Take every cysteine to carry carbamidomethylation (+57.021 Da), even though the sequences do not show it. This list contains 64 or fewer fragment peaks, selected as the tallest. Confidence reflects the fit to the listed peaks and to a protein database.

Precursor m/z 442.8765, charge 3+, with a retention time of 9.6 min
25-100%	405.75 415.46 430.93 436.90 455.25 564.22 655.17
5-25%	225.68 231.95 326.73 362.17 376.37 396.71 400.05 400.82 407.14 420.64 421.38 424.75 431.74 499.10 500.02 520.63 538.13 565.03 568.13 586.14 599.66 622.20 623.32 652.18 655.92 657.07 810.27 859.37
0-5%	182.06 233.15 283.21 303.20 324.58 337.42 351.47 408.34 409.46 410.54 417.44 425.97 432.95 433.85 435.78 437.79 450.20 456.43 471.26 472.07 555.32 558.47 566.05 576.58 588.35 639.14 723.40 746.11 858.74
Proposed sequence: QASMVSASDM(ox)KR (prob. 99%)
Modified residues: oxidation on M10; Formula: C51H91N17O20S2; Theoretical neutral mass: 1325.6068 Da; Precursor mass error: +0.7 ppm; Explained intensity: 46%; Taxon: Trichococcus patagoniensis
Matched peaks:
  225.68 y3^2
  303.20 y2
  326.73 y5^2
  362.17 y6^2
  400.05 b4-18 or y11^3
  405.75 y7^2
  436.90 parent-18^3
  450.20 y3
  455.25 y8^2
  499.10 b5-18
  500.02 b5-17
  520.63 y9^2
  564.22 y10^2
  568.13 b11-17^2 or b11-18^2
  599.66 y11^2
  652.18 y5
  810.27 y7

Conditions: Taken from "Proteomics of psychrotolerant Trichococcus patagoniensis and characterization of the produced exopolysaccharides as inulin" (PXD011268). Sample from Trichococcus patagoniensis. Recorded for this sample: strain: DSM 18806T; material: cells; treatment: growth at 30 °C; extract: French press lysate, in-gel tryptic digest; fraction: gel slice d. Digest: trypsin. Spectra were acquired by CID fragmentation; the instrument was LTQ Orbitrap. MS2 resolution: low (0.5 m/z tolerance).